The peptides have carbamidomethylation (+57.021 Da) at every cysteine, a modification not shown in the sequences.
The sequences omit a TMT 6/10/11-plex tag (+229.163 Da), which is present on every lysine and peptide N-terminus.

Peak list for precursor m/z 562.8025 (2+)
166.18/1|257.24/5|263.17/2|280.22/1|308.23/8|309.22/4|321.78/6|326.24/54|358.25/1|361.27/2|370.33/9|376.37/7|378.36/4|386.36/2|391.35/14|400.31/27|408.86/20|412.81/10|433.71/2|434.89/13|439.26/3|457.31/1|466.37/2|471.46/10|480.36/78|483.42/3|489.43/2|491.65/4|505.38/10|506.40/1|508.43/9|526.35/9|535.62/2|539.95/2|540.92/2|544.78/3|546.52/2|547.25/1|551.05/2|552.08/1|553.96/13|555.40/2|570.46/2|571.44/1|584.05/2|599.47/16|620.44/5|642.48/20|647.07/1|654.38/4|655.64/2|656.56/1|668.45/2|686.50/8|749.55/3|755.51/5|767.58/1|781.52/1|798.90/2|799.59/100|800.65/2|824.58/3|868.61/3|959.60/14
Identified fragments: 166.18 [y1], 308.23 [y2-18], 326.24 [y2], 439.26 [y3], 471.46 [b2], 526.35 [y4], 553.96 [precursor-18(2+)], 599.47 [b3], 654.38 [y5], 668.45 [b4-18], 686.50 [b4], 749.55 [y6-18], 799.59 [b5], 800.65 [b5 M+1], 959.60 [b6]
Peptide: QIQSLCF, probability 0.99
Molecular formula: C47[13C]4H82N11[15N]O14S
Monoisotopic mass: 1123.5899 Da
Precursor error: +0.5 ppm
Matched intensity: 45%
Source protein: COP9 signalosome complex subunit 4 (COPS4, Q9BT78)
Neutral mass: 1123.590 Da

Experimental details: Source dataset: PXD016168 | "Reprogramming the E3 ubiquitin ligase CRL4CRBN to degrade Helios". Biological source: Homo sapiens. Digestion of the proteins employed trypsin. These are CID spectra acquired on Orbitrap Fusion Lumos. Fragment tolerance: 0.5 m/z.